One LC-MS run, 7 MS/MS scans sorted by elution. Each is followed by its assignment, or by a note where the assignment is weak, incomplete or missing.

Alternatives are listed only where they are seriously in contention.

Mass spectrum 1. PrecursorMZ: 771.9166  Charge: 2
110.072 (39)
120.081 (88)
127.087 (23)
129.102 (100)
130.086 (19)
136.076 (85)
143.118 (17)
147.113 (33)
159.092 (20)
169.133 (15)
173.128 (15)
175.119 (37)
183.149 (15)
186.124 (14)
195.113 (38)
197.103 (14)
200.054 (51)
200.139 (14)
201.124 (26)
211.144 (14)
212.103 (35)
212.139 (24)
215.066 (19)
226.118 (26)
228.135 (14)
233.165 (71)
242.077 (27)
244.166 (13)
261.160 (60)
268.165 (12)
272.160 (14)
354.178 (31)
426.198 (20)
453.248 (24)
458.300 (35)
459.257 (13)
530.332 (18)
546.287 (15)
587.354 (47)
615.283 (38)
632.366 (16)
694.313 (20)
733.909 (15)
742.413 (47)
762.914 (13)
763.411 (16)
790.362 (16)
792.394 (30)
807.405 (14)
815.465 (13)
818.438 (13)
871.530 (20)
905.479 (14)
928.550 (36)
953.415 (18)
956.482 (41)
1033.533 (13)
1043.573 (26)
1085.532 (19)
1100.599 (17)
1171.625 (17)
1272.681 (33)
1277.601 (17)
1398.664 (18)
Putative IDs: unidentified

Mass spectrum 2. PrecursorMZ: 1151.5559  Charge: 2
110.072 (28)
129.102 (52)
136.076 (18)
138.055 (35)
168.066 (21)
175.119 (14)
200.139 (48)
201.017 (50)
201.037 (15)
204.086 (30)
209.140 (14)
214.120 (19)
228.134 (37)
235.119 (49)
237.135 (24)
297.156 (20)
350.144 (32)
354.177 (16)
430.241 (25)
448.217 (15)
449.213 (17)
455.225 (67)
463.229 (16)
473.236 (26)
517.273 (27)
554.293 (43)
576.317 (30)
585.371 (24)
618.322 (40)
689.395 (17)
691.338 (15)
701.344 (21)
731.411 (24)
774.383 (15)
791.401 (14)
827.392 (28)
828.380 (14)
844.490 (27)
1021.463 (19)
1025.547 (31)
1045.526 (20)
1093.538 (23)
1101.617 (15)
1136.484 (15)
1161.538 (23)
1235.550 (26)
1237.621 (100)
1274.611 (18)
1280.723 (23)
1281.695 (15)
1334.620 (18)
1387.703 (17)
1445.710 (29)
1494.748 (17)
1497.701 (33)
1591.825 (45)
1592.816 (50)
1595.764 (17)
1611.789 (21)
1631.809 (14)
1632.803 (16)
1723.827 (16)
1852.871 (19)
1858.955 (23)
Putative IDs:
* DPHVELLYVVDDDQSKWDK with an M+1 precursor: confident
Annotation:
110.072 (28) imm. H
129.102 (52) y1-H2O
136.076 (18) imm. Y
138.055 (35) unassigned
168.066 (21) unassigned
175.119 (14) unassigned
200.139 (48) unassigned
201.017 (50) unassigned
201.037 (15) unassigned
204.086 (30) unassigned
209.140 (14) unassigned
214.120 (19) unassigned
228.134 (37) unassigned
235.119 (49) unassigned
237.135 (24) unassigned
297.156 (20) unassigned
350.144 (32) b3
354.177 (16) unassigned
430.241 (25) unassigned
448.217 (15) y3
449.213 (17) b4
455.225 (67) unassigned
463.229 (16) internal PHVE
473.236 (26) unassigned
517.273 (27) unassigned
554.293 (43) unassigned
576.317 (30) y4
585.371 (24) unassigned
618.322 (40) unassigned
689.395 (17) internal PHVELL
691.338 (15) b6
701.344 (21) unassigned
731.411 (24) unassigned
774.383 (15) y6-NH3
791.401 (14) y6
827.392 (28) unassigned
828.380 (14) unassigned
844.490 (27) unassigned
1021.463 (19) y8
1025.547 (31) unassigned
1045.526 (20) unassigned
1093.538 (23) y18++
1101.617 (15) unassigned
1136.484 (15) y9
1161.538 (23) unassigned
1235.550 (26) y10
1237.621 (100) unassigned
1274.611 (18) unassigned
1280.723 (23) unassigned
1281.695 (15) unassigned
1334.620 (18) y11
1387.703 (17) unassigned
1445.710 (29) unassigned
1494.748 (17) unassigned
1497.701 (33) unassigned
1591.825 (45) unassigned
1592.816 (50) unassigned
1595.764 (17) unassigned
1611.789 (21) unassigned
1631.809 (14) unassigned
1632.803 (16) unassigned
1723.827 (16) unassigned
1852.871 (19) y15
1858.955 (23) unassigned

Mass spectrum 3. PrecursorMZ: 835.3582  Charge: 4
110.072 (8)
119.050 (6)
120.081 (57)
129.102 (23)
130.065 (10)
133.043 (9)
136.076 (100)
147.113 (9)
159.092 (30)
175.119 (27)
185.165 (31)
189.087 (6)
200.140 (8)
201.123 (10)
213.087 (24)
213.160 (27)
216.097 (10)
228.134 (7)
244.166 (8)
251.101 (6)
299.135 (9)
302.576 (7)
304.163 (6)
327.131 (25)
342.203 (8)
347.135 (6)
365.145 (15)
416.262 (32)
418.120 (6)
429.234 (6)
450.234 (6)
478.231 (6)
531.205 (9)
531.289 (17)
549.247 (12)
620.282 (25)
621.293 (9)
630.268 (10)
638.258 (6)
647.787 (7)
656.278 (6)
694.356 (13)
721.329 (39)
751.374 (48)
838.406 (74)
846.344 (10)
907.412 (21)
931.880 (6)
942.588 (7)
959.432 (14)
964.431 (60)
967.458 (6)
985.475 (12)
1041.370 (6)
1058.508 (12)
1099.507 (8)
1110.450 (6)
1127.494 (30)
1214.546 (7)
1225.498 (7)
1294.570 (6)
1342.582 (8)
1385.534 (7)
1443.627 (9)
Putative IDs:
* YSNLC(cam)ALC(cam)EHPEIC(cam)DYPDNFSGYDGALR with an M+2 precursor: confident
Annotation:
110.072 (8) imm. H
119.050 (6) unassigned
120.081 (57) imm. F
129.102 (23) unassigned
130.065 (10) unassigned
133.043 (9) imm. C(cam)
136.076 (100) imm. Y
147.113 (9) unassigned
159.092 (30) unassigned
175.119 (27) y1
185.165 (31) unassigned
189.087 (6) unassigned
200.140 (8) internal NL-CO
201.123 (10) unassigned
213.087 (24) internal PD
213.160 (27) unassigned
216.097 (10) unassigned
228.134 (7) internal NL
244.166 (8) unassigned
251.101 (6) b2
299.135 (9) unassigned
302.576 (7) unassigned
304.163 (6) unassigned
327.131 (25) internal PDN
342.203 (8) unassigned
347.135 (6) b3-H2O
365.145 (15) b3
416.262 (32) y4
418.120 (6) unassigned
429.234 (6) unassigned
450.234 (6) a4
478.231 (6) b4
531.205 (9) unassigned
531.289 (17) y5
549.247 (12) unassigned
620.282 (25) unassigned
621.293 (9) unassigned
630.268 (10) unassigned
638.258 (6) b5
647.787 (7) y12-NH3++
656.278 (6) unassigned
694.356 (13) y6
721.329 (39) unassigned
751.374 (48) y7
838.406 (74) y8
846.344 (10) unassigned
907.412 (21) unassigned
931.880 (6) b15++
942.588 (7) unassigned
959.432 (14) unassigned
964.431 (60) unassigned
967.458 (6) y9-H2O
985.475 (12) y9
1041.370 (6) unassigned
1058.508 (12) unassigned
1099.507 (8) unassigned
1110.450 (6) b18-H2O++
1127.494 (30) unassigned
1214.546 (7) y11
1225.498 (7) unassigned
1294.570 (6) y12-NH3
1342.582 (8) unassigned
1385.534 (7) unassigned
1443.627 (9) unassigned

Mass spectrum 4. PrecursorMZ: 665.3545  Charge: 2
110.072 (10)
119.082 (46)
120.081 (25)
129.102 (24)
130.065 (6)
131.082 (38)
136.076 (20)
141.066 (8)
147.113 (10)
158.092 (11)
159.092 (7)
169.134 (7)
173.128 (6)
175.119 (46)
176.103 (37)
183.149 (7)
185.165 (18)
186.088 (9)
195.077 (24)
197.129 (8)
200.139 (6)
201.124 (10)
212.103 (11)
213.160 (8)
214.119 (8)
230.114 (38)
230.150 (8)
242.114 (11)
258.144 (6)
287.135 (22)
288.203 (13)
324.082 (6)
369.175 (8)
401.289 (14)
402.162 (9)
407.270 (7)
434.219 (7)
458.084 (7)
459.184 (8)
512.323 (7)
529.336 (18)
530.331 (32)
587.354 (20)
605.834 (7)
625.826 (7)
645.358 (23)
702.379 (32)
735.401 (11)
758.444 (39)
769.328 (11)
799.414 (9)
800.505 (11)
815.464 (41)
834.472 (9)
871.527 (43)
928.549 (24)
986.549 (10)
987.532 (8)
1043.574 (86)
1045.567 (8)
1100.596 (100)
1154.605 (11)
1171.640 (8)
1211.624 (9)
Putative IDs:
* TQGD(cam)ILDEILR: unlikely
* TQGDILD(cam)EILR: unlikely
* (cam)-TQGDILDEILR: unlikely
The fragments leave the site open.
Annotation for the leading candidate:
110.072 (10) unassigned
119.082 (46) unassigned
120.081 (25) unassigned
129.102 (24) unassigned
130.065 (6) unassigned
131.082 (38) unassigned
136.076 (20) unassigned
141.066 (8) unassigned
147.113 (10) unassigned
158.092 (11) y1-NH3
159.092 (7) unassigned
169.134 (7) unassigned
173.128 (6) unassigned
175.119 (46) y1
176.103 (37) unassigned
183.149 (7) unassigned
185.165 (18) unassigned
186.088 (9) internal QG
195.077 (24) unassigned
197.129 (8) unassigned
200.139 (6) unassigned
201.124 (10) unassigned
212.103 (11) b2-H2O
213.160 (8) unassigned
214.119 (8) unassigned
230.114 (38) b2
230.150 (8) unassigned
242.114 (11) unassigned
258.144 (6) unassigned
287.135 (22) b3
288.203 (13) y2
324.082 (6) unassigned
369.175 (8) unassigned
401.289 (14) y3
402.162 (9) unassigned
407.270 (7) unassigned
434.219 (7) unassigned
458.084 (7) unassigned
459.184 (8) b4
512.323 (7) y4-H2O
529.336 (18) unassigned
530.331 (32) y4
587.354 (20) unassigned
605.834 (7) unassigned
625.826 (7) unassigned
645.358 (23) y5
702.379 (32) unassigned
735.401 (11) unassigned
758.444 (39) y6
769.328 (11) unassigned
799.414 (9) unassigned
800.505 (11) unassigned
815.464 (41) unassigned
834.472 (9) unassigned
871.527 (43) y7
928.549 (24) unassigned
986.549 (10) unassigned
987.532 (8) unassigned
1043.574 (86) y8
1045.567 (8) unassigned
1100.596 (100) y9
1154.605 (11) unassigned
1171.640 (8) unassigned
1211.624 (9) y10-NH3

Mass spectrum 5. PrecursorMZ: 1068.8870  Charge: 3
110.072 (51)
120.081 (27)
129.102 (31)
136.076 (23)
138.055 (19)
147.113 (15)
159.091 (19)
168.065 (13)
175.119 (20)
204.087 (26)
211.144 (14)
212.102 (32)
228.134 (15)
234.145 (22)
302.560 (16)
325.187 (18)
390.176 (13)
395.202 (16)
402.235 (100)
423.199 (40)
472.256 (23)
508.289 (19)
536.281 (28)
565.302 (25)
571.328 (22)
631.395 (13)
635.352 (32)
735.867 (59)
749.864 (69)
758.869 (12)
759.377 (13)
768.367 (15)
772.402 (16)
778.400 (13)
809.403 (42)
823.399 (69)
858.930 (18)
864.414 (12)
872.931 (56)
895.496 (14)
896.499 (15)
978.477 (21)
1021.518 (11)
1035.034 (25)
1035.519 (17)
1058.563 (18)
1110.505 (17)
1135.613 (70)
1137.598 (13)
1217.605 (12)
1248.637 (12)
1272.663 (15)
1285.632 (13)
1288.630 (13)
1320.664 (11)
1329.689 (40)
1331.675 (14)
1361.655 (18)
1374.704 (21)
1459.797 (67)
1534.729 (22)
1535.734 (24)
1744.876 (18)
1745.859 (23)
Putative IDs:
* IDGHIVHMNSISGHFVPNIPLFNVYPASK with an M+1 precursor: confident
Annotation:
110.072 (51) imm. H
120.081 (27) imm. F
129.102 (31) y1-H2O
136.076 (23) imm. Y
138.055 (19) unassigned
147.113 (15) y1
159.091 (19) unassigned
168.065 (13) unassigned
175.119 (20) unassigned
204.087 (26) unassigned
211.144 (14) internal IP
212.102 (32) b4++
228.134 (15) internal NI
234.145 (22) y2
302.560 (16) unassigned
325.187 (18) internal PNI
390.176 (13) unassigned
395.202 (16) a4
402.235 (100) y4
423.199 (40) b4
472.256 (23) internal PLFN
508.289 (19) a5
536.281 (28) b5
565.302 (25) y5
571.328 (22) unassigned
631.395 (13) unassigned
635.352 (32) b6
735.867 (59) unassigned
749.864 (69) b14++
758.869 (12) unassigned
759.377 (13) unassigned
768.367 (15) unassigned
772.402 (16) b7
778.400 (13) y7
809.403 (42) unassigned
823.399 (69) b15++
858.930 (18) unassigned
864.414 (12) b16-NH3++
872.931 (56) b16++
895.496 (14) unassigned
896.499 (15) unassigned
978.477 (21) b18++
1021.518 (11) y9-NH3
1035.034 (25) b19++
1035.519 (17) unassigned
1058.563 (18) unassigned
1110.505 (17) unassigned
1135.613 (70) y10
1137.598 (13) unassigned
1217.605 (12) b11
1248.637 (12) unassigned
1272.663 (15) unassigned
1285.632 (13) unassigned
1288.630 (13) unassigned
1320.664 (11) unassigned
1329.689 (40) unassigned
1331.675 (14) unassigned
1361.655 (18) b13
1374.704 (21) unassigned
1459.797 (67) y13
1534.729 (22) unassigned
1535.734 (24) unassigned
1744.876 (18) b16
1745.859 (23) unassigned

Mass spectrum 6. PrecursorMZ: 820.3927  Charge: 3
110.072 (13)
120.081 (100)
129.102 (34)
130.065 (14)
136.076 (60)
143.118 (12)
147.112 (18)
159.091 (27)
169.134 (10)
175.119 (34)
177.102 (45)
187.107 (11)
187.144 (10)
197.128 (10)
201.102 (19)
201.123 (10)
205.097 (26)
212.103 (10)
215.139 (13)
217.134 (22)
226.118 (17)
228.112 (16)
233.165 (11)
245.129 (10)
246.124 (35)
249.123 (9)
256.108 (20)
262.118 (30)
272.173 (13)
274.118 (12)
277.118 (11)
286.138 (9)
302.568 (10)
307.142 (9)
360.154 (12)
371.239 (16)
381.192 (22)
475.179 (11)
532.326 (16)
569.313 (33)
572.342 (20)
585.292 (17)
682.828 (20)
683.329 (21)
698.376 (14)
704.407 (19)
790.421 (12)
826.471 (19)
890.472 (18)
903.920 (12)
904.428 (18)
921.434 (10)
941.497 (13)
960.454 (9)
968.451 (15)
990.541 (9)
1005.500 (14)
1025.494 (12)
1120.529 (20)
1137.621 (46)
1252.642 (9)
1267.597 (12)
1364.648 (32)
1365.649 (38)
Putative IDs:
* GFGFIEFEDYDPVDKIC(cam)LHR with an M+2 precursor: confident
Annotation:
110.072 (13) imm. H
120.081 (100) imm. F
129.102 (34) unassigned
130.065 (14) unassigned
136.076 (60) imm. Y
143.118 (12) unassigned
147.112 (18) unassigned
159.091 (27) unassigned
169.134 (10) unassigned
175.119 (34) y1
177.102 (45) a2
187.107 (11) unassigned
187.144 (10) unassigned
197.128 (10) unassigned
201.102 (19) unassigned
201.123 (10) unassigned
205.097 (26) b2
212.103 (10) unassigned
215.139 (13) unassigned
217.134 (22) unassigned
226.118 (17) unassigned
228.112 (16) unassigned
233.165 (11) unassigned
245.129 (10) unassigned
246.124 (35) unassigned
249.123 (9) unassigned
256.108 (20) unassigned
262.118 (30) b3
272.173 (13) unassigned
274.118 (12) unassigned
277.118 (11) unassigned
286.138 (9) unassigned
302.568 (10) unassigned
307.142 (9) unassigned
360.154 (12) unassigned
371.239 (16) unassigned
381.192 (22) unassigned
475.179 (11) unassigned
532.326 (16) unassigned
569.313 (33) y9++
572.342 (20) unassigned
585.292 (17) y4
682.828 (20) unassigned
683.329 (21) unassigned
698.376 (14) y5
704.407 (19) unassigned
790.421 (12) unassigned
826.471 (19) y6
890.472 (18) unassigned
903.920 (12) y14++
904.428 (18) y14++ isotope
921.434 (10) unassigned
941.497 (13) y7
960.454 (9) unassigned
968.451 (15) y15++
990.541 (9) unassigned
1005.500 (14) unassigned
1025.494 (12) unassigned
1120.529 (20) unassigned
1137.621 (46) y9
1252.642 (9) y10
1267.597 (12) unassigned
1364.648 (32) unassigned
1365.649 (38) unassigned

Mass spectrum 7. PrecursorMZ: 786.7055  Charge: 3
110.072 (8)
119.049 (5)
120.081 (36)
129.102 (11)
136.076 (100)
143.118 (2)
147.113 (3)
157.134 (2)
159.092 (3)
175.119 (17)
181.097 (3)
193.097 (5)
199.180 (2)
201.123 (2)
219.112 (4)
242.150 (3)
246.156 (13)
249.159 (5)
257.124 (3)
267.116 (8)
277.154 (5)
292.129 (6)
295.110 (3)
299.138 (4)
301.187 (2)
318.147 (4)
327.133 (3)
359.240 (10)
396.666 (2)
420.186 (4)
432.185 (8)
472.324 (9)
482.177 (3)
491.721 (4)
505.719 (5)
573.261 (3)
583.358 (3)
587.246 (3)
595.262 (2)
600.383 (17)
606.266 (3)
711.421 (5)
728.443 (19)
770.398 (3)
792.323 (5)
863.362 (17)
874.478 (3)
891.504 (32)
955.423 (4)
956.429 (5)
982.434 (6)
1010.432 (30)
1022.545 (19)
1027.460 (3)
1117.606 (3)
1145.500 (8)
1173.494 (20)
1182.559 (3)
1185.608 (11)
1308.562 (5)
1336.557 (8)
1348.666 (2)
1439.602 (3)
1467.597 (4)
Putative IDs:
* (cam)-YDNRGEAFYYMYQQILAR: possible
* YD(cam)NRGEAFYYMYQQILAR: unlikely
* YDNRGE(cam)AFYYMYQQILAR: unlikely
The fragments leave the site open.
Annotation for the leading candidate:
110.072 (8) unassigned
119.049 (5) unassigned
120.081 (36) imm. F
129.102 (11) unassigned
136.076 (100) imm. Y
143.118 (2) unassigned
147.113 (3) unassigned
157.134 (2) unassigned
159.092 (3) unassigned
175.119 (17) y1
181.097 (3) unassigned
193.097 (5) a1
199.180 (2) unassigned
201.123 (2) unassigned
219.112 (4) internal AF
242.150 (3) internal QI
246.156 (13) y2
249.159 (5) unassigned
257.124 (3) internal QQ
267.116 (8) internal YM-CO
277.154 (5) unassigned
292.129 (6) internal YQ
295.110 (3) internal YM
299.138 (4) internal YY-CO
301.187 (2) unassigned
318.147 (4) unassigned
327.133 (3) internal YY
359.240 (10) y3
396.666 (2) b6++
420.186 (4) internal YQQ
432.185 (8) b7++
472.324 (9) y4
482.177 (3) unassigned
491.721 (4) unassigned
505.719 (5) b8++
573.261 (3) unassigned
583.358 (3) y5-NH3
587.246 (3) b9++
595.262 (2) unassigned
600.383 (17) y5
606.266 (3) b4
711.421 (5) y6-NH3
728.443 (19) y6
770.398 (3) unassigned
792.323 (5) b6
863.362 (17) b7
874.478 (3) y7-NH3
891.504 (32) y7
955.423 (4) unassigned
956.429 (5) unassigned
982.434 (6) a8
1010.432 (30) b8
1022.545 (19) y8
1027.460 (3) unassigned
1117.606 (3) unassigned
1145.500 (8) a9
1173.494 (20) b9
1182.559 (3) unassigned
1185.608 (11) y9
1308.562 (5) a10
1336.557 (8) b10
1348.666 (2) y10
1439.602 (3) a11
1467.597 (4) b11

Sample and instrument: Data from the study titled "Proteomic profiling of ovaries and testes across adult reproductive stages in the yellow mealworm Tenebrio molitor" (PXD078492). The sample originates from Tenebrio molitor. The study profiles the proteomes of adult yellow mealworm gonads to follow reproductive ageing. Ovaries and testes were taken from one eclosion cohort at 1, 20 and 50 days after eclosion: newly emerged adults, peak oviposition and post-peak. Gonad proteins digested to peptides; EASY-nLC 1200 with C18 trap and 15 cm analytical column, 120-min gradient, Q Exactive HF, data-dependent acquisition. Sample conditions: material: ovary; time: 1 days post-eclosion. Digestion enzyme: trypsin. Recorded with HCD fragmentation (instrument: Q Exactive HF).